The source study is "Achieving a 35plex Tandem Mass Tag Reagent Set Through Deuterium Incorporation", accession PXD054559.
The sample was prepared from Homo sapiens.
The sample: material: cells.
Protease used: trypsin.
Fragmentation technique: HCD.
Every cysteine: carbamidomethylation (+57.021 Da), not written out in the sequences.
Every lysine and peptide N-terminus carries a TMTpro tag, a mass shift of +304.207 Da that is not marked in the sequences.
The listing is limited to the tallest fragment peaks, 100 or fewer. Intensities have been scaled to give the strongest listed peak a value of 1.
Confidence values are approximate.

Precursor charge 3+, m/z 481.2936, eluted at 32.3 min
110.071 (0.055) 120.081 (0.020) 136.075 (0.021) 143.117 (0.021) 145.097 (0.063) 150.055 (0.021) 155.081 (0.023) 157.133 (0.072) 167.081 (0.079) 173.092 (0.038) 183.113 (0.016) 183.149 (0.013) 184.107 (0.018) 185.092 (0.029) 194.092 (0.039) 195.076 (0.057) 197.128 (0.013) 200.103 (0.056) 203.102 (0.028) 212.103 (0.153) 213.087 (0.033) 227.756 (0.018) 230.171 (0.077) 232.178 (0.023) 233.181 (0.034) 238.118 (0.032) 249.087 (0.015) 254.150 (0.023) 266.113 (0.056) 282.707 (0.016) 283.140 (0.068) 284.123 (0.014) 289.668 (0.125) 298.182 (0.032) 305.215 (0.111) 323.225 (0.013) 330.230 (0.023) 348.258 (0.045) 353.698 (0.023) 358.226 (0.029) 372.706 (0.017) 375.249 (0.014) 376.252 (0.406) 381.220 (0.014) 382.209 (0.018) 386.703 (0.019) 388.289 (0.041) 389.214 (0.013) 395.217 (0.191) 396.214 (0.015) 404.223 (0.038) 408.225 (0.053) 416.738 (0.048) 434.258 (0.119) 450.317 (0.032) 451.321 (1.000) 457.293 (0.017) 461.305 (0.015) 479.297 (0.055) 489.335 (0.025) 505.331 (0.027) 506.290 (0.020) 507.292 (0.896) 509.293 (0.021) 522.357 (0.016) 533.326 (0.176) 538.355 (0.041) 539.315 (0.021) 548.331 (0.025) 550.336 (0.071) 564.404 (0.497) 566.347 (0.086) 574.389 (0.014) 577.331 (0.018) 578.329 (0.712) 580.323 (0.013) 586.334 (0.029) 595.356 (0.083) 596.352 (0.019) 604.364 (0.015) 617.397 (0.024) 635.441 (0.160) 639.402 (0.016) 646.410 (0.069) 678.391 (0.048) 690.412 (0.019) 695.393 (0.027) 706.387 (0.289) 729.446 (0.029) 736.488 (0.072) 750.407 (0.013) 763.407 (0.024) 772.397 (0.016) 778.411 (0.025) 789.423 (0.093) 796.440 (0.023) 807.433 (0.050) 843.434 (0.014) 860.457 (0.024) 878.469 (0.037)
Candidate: AMAQTAIK 99%
PTMs: only the fixed ones
Formula: C51[13C]14H114N12[15N]4O17S
Calculated monoisotopic mass: 1440.8620 Da
From protein: CUGBP Elav-like family member 1 (CELF1, Q92879)
Order taken from the database: none
Identified fragments: 145.10: internal TA-CO | 155.08: internal TA-H2O | 173.09: internal TA | 200.10: internal AQ | 282.71: y_2^2 | 305.22: whole tag | 348.26: a_1 | 376.25: b_1 | 451.32: y_1 | 479.30: a_2 | 507.29: b_2 | 550.34: a_3 | 564.40: y_2 | 578.33: b_3 | 635.44: y_3 | 678.39: a_4 | 706.39: b_4 | 736.49: y_4 | 789.42: b_5-H2O | 807.43: b_5 | 860.46: b_6-H2O | 878.47: b_6